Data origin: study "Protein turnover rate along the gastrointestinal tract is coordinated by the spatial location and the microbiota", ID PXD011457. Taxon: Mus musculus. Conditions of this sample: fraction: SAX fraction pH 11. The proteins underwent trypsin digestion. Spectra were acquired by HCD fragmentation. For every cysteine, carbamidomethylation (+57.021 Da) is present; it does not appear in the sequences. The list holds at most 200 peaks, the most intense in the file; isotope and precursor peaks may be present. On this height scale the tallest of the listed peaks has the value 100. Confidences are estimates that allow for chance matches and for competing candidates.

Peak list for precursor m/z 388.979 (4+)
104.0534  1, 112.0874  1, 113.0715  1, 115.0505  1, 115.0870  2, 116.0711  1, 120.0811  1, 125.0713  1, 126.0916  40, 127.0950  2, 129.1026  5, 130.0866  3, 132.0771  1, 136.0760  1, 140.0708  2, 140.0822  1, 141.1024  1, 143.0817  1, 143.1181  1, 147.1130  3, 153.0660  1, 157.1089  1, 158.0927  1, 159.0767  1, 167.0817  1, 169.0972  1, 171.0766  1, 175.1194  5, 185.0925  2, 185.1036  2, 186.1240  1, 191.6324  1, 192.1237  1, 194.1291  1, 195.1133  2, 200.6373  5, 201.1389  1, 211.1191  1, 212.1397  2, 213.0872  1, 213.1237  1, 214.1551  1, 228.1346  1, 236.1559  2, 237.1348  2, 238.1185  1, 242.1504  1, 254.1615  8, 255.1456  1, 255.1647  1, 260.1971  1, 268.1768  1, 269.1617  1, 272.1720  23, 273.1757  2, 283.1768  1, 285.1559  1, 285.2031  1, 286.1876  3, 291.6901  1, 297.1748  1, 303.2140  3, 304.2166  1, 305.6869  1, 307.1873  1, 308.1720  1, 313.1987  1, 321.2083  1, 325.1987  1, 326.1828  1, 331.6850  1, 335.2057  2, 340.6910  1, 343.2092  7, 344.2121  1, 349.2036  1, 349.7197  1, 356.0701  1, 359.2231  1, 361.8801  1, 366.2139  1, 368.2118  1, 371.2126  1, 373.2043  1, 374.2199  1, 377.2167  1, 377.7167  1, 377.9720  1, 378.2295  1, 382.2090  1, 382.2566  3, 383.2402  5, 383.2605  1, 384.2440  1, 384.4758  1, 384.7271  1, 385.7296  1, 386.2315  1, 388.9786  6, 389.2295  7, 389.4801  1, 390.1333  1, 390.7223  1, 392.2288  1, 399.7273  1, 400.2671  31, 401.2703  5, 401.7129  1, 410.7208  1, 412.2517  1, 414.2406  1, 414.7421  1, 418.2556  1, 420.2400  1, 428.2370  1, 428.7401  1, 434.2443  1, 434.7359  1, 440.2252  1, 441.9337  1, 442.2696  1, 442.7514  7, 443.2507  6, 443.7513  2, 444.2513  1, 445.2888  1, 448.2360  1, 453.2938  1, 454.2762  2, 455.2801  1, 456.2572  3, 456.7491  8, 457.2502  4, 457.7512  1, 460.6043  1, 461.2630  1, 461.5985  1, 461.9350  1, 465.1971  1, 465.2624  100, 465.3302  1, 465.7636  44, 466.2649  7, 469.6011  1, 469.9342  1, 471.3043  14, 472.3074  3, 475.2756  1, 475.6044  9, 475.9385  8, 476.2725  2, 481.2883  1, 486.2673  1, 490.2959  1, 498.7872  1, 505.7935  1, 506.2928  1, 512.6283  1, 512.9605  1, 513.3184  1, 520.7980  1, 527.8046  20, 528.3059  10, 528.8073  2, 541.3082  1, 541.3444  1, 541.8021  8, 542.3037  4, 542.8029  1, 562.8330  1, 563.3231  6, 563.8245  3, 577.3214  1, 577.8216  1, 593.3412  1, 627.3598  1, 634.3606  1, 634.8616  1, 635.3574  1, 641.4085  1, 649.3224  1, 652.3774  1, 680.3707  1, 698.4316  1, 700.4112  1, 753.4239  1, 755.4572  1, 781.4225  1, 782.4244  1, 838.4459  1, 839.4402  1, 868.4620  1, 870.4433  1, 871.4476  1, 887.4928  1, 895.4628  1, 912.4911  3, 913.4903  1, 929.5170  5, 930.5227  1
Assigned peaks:
y1-NH3 158.0927
b2 159.0767
y1 175.1194
y2-NH3 255.1456
y2 272.1720
y2 13C 273.1757
y6^2 335.2057
b4-H2O 382.2090
p-H2O^4 384.4758
p-H2O^4 13C 384.7271
y7-H2O^2 390.7223
y7^2 399.7273
y8^2 428.2370
y8^2 13C 428.7401
b9^2 442.7514
b9^2 13C 443.2507
b9^2 13C2 443.7513
b9^2 13C3 444.2513
y9-NH3^2 448.2360
y9^2 456.7491
y9^2 13C 457.2502
y9^2 13C2 457.7512
y10^2 520.7980
y4 541.3444
y6-NH3 652.3774
y7-NH3 781.4225
y7-NH3 13C 782.4244
y8-NH3 838.4459
y9-NH3 895.4628
y9 912.4911
y9 13C 913.4903
Peptide: TGQLLKGGEGARIPR, 90%
Modifications: none; Organism: Mus musculus; Neutral mass: 1551.887 Da